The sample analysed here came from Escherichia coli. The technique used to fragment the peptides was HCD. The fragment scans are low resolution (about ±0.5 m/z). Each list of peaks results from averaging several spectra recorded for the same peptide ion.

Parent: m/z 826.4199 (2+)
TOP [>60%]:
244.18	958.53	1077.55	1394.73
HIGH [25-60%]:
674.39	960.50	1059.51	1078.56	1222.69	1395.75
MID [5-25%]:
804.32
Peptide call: EKGDTYGNLVPFSPK
Assignment confidence: fairly high
Lower-ranked matches: nothing close
PTMs: none | Calculated monoisotopic mass: 1650.8253 Da | From protein: Fe(3+) dicitrate transport protein FecA (fecA, P13036) | Location: 652-666
Labelled peaks: 244.18 y(2); 674.39 y(6); 958.53 y(9); 960.50 b(9)-H2O; 1059.51 b(10)-H2O; 1077.55 b(10); 1078.56 b(10) iso1; 1222.69 y(11); 1394.73 y(13); 1395.75 y(13) iso1